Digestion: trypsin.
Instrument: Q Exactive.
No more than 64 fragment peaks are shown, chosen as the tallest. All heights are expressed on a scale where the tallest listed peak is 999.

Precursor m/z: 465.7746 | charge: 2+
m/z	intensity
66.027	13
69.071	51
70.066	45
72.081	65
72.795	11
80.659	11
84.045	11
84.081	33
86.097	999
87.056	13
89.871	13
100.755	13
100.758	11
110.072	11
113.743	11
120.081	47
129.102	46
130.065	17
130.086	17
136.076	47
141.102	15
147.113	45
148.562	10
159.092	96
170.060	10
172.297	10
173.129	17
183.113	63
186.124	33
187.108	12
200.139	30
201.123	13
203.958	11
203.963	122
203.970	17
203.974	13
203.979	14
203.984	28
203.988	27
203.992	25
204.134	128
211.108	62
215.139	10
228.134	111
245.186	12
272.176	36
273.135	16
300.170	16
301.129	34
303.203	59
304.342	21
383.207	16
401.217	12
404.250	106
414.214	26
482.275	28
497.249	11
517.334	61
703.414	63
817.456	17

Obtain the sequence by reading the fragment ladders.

Since the precursor at m/z 465.7746 has charge 2+, its neutral mass is 929.535 Da.

y-ion ladder, read starting at the C-terminus, from H2O plus a proton (19.018):
y1 147.113: +128.095 = K
y2 204.134: +57.021 = G
y3 303.203: +99.069 = V
y4 404.250: +101.047 = T
y5 517.334: +113.084 = L/I
y6 703.414: +186.080 = W
y7 817.456: +114.042 = N
From the last y ion to the whole peptide (MH+): 113.09 = L/I

In the b series, reading runs from the N-terminus and begins at a proton (1.007):
b2 228.134: +227.127 = possibly A + R, or L/I + N, or Q + V (order not shown)
b3 414.214: +186.080 = W

The peptide matched here is INWITVGK; its mass is calculated as 929.533 Da. These steps cannot tell L from I.

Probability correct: 99%
Fragment matches: imm. V 72.081, imm. K-NH3 84.081, imm. L/I 86.097, imm. N 87.056, y1-H2O 129.102, y1-NH3 130.086, y1 147.113, imm. W 159.092, int TV-CO 173.129, int TV-H2O 183.113, y2-H2O 186.124, y2-NH3 187.108, a2 200.139, int TV 201.123, y2 204.134, b2-NH3 211.108, int IT 215.139, b2 228.134, int WI-CO 272.176, int NW-CO 273.135, int WI 300.170, int NW 301.129, y3 303.203, int WIT-H2O 383.207, int WIT 401.217, y4 404.250, b3 414.214, y5 517.334, y6 703.414, y7 817.456